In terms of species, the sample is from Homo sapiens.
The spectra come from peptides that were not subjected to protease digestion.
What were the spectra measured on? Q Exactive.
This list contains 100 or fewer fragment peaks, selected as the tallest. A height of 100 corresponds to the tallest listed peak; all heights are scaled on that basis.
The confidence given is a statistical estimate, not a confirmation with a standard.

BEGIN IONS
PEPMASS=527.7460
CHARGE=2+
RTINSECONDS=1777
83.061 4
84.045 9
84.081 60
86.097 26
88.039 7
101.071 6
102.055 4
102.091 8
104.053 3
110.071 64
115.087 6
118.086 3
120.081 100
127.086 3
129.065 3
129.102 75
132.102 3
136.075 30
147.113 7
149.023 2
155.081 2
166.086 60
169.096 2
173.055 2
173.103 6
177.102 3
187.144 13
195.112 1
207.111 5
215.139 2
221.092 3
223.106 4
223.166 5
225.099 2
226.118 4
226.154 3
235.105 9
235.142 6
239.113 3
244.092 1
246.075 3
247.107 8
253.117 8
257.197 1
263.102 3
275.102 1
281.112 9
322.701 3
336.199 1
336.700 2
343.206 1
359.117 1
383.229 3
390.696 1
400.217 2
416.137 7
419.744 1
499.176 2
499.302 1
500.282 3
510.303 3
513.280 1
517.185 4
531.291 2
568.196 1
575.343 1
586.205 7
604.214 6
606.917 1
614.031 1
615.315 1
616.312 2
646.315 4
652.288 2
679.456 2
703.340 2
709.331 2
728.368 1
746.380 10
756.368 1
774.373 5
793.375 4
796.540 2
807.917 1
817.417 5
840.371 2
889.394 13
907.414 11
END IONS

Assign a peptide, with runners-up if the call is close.
[Gln->pyro-Glu]-QYKKDGADF (confidence 99%)

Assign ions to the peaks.
m/z 166.086: y1+
m/z 281.112: y2+
m/z 652.288: y6+
m/z 390.696: y7++
m/z 275.102: b2+
m/z 531.291: b4+
m/z 646.315: b5+
m/z 703.340: b6+
m/z 774.373: b7+
m/z 889.394: b8+
m/z 263.102: y2-H2O+
m/z 513.280: b4-H2O+
m/z 756.368: b7-H2O+
m/z 84.045: a1+
m/z 247.107: a2+
m/z 746.380: a7+
m/z 244.092: internal DGA
m/z 359.117: internal DGAD
m/z 84.081: imm(K-NH3)
m/z 88.039: imm(D)
m/z 101.071: imm(Q)
m/z 120.081: imm(F)
m/z 136.075: imm(Y)

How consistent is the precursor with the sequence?
A theoretical m/z of 527.7456 puts the error at +0.7 ppm.

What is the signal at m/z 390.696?
m/z 390.696: y7++, the last 7 residues (KKDGADF), charge 2+.